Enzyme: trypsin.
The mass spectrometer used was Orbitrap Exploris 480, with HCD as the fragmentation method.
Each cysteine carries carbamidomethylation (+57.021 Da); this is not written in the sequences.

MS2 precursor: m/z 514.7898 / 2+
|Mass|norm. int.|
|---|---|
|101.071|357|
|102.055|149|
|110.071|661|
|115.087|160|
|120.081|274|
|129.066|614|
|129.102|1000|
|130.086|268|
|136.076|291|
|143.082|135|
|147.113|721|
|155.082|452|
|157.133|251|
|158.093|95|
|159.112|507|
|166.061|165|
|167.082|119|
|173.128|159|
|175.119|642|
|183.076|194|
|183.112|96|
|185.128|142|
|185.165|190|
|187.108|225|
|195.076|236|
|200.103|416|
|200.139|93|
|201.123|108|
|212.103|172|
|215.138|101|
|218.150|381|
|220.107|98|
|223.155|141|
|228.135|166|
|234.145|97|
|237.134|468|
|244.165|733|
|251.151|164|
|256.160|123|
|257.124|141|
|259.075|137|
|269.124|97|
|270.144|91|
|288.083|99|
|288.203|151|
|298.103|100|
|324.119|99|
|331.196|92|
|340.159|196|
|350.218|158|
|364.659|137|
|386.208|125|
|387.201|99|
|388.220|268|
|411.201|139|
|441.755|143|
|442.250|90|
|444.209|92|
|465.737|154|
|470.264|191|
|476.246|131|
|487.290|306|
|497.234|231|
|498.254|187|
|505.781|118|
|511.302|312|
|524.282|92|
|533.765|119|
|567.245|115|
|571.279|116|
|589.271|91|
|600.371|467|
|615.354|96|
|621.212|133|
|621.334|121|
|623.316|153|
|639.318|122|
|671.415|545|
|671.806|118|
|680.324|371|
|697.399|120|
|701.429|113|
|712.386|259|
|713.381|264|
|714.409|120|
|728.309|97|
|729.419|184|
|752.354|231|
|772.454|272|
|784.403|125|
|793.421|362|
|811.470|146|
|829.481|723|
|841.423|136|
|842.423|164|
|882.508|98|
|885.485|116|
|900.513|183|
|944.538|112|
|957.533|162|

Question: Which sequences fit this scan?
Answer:
* AGAGTALVGSPK - 99%

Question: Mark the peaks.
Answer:
129.102 y1-18
244.165 y2
829.481 y9
147.113 y1
129.066 b2
671.415 y7
600.371 y6
200.103 b3
101.071 a2
487.290 y5
772.454 y8
388.220 y4
130.086 y1-17
340.159 b5-18
470.264 y5-17
900.513 y10
957.533 y11
811.470 y9-18
441.755 y10-18^2+
257.124 b4
411.201 b6-18
505.781 parent-18^2+
882.508 y10-18
331.196 y3
524.282 b7-18
442.250 y10-17^2+

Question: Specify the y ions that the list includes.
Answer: y1, y2, y3, y4, y5, y6, y7, y8, y9, y10 and y11.

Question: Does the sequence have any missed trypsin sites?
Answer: None were missed.

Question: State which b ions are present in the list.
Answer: b2, b3 and b4.